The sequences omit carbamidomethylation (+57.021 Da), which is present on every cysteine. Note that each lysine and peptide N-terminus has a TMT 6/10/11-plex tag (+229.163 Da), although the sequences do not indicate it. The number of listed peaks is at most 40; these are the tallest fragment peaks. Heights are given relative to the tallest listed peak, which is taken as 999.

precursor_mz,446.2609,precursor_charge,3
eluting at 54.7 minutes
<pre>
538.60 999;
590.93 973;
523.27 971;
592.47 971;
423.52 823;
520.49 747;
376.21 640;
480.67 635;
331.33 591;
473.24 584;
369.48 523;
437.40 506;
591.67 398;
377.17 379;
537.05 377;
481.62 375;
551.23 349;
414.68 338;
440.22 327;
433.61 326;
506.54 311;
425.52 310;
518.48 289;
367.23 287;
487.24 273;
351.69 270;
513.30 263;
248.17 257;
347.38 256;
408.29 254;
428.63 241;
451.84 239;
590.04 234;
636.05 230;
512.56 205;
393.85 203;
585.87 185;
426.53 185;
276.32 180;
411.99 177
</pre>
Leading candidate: HLAWINTPR [90%]
Precursor error: -0.4 ppm
Matched intensity: 17%
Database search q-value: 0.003
Order not fixed by the main ion series: L2-A3, N6-R9
Ions assigned: 276.32 b3^2, 367.23 b1, 369.48 b4^2, 393.85 y6^2, 487.24 y4, 523.27 a3, 551.23 b3

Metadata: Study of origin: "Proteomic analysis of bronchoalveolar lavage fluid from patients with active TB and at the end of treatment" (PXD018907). The biological source of the sample is Homo sapiens. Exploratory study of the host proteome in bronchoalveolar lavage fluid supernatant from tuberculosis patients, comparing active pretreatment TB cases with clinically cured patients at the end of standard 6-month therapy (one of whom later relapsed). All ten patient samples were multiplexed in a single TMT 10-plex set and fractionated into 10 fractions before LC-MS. Sample conditions: material: bronchoalveolar lavage fluid supernatant; mixed groups: active TB pretreatment and end of treatment in one TMT set; extract: albumin and IgG depleted, C18 StageTip fractionated peptides; fraction: fraction 8. Proteins were cut into peptides with trypsin. The instrument was Orbitrap Fusion Lumos, and the fragmentation method was CID. Low-resolution MS/MS; allow 0.5 m/z on fragment masses.